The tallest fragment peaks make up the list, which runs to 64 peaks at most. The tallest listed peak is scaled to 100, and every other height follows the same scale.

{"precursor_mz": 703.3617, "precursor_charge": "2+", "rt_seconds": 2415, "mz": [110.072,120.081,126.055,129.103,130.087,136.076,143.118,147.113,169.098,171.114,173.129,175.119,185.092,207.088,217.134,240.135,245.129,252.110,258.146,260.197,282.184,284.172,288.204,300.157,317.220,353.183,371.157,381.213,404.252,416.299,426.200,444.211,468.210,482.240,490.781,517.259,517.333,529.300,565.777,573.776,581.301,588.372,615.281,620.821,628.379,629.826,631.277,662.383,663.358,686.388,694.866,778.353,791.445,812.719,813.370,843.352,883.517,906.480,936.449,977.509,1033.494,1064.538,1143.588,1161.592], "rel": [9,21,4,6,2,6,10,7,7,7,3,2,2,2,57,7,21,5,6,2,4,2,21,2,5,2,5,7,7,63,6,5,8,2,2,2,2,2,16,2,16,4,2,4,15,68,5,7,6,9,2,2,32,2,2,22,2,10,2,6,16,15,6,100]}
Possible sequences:
1) FPPSADYPDLRK 99%
Modified residues: none
Calculated monoisotopic mass: 1404.7038 Da
Cleavages seen: 8 of 11
Protein's organism: Homo sapiens
Observed mass: 1404.709 Da
Order not fixed by the main ion series: A5-D6, P8-D9, L10-R11
Fragment annotation:
1161.59  y10
629.83  y11^2+
416.30  y3
217.13  a2
791.45  y6
245.13  b2
120.08  imm F
581.30  y10^2+
628.38  y5
1064.54  y9
468.21  internal PPSAD
147.11  y1
129.10  y1-H2O
136.08  imm Y
977.51  y8
1143.59  y10-H2O
371.16  internal PSAD
631.28  internal PPSADY
620.82  y11-H2O^2+
353.18  internal PPSA
130.09  y1-NH3
615.28  b6
482.24  b5-H2O
185.09  internal PS

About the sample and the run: Organism(s): Homo sapiens. These are HCD spectra.